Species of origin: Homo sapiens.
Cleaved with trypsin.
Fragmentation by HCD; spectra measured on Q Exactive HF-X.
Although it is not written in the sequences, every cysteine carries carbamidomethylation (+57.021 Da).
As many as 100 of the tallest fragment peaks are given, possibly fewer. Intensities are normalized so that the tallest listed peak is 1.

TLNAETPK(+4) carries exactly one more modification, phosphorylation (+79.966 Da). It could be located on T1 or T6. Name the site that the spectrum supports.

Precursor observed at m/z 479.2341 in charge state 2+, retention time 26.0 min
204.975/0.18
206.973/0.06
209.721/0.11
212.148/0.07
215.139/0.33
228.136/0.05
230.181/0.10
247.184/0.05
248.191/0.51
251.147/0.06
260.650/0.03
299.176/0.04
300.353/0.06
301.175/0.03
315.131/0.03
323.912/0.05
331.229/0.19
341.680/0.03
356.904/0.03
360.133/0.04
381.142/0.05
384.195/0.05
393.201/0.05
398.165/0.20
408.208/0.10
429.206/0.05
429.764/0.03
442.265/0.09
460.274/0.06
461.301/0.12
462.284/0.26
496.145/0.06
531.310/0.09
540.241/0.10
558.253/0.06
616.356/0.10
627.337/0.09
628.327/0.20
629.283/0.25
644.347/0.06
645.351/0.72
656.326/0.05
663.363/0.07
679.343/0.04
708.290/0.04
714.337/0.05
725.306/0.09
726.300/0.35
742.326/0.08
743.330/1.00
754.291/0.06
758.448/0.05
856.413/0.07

It is T6, and not T1, that fits b2 at 215.139, y5 at 629.283 and y6 at 743.330. Modified at T6: TLNAET(ph)PK(+4).

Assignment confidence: firm, 99%
Identified fragments: 248.191 [y2], 429.206 [y3], 558.253 [y4], 629.283 [y5], 743.330 [y6], 856.413 [y7], 215.139 [b2], 230.181 [y2-H2O], 331.229 [y3-H3PO4], 460.274 [y4-H3PO4], 540.241 [y4-H2O], 531.310 [y5-H3PO4], 645.351 [y6-H3PO4], 726.300 [y6-NH3], 228.136 [int. LN], 315.131 [int. NAE], 496.145 [int. NAET(ph)]